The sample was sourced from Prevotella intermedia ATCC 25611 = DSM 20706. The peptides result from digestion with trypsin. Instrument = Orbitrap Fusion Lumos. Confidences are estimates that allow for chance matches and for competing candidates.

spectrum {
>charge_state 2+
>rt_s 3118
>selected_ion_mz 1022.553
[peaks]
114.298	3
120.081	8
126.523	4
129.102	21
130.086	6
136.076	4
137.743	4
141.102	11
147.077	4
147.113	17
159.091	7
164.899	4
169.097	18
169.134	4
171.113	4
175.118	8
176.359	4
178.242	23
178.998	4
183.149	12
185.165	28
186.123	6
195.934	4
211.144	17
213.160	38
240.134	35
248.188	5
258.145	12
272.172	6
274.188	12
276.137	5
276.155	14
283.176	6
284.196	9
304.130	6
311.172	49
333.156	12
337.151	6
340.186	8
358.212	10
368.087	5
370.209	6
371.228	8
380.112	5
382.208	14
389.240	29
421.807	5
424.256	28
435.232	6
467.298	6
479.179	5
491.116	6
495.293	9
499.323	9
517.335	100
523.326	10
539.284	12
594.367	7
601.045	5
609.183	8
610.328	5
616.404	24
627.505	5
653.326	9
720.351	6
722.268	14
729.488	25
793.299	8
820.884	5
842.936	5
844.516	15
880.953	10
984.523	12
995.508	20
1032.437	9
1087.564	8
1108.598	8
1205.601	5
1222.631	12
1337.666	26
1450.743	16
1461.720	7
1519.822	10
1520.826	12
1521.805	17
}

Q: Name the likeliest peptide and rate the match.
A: VIAPAAAIDNLC[Trioxidation]DLVKLEK (fairly high)

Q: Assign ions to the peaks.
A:
147.113 y1
276.155 y2
389.240 y3
517.335 y4
616.404 y5
729.488 y6
844.516 y7
995.508 y8
1108.598 y9
1222.631 y10
1337.666 y11
1450.743 y12
1521.805 y13
880.953 y16^2
213.160 b2
284.196 b3
523.326 b6
594.367 b7
129.102 y1-H2O
130.086 y1-NH3
258.145 y2-H2O
371.228 y3-H2O
499.323 y4-H2O
1205.601 y10-NH3
185.165 a2
141.102 internal-AP-CO
169.097 internal-AP
240.134 internal-APA
311.172 internal-APAA
380.112 internal-LC[Trioxidation]D
424.256 internal-PAAAI
479.179 internal-C[Trioxidation]DLV
539.284 internal-PAAAID

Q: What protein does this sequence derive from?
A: Chitobiase (CTM58_04330, A0A2M8TL62), residues 338 to 356; it is shared, with other genes numbering 11.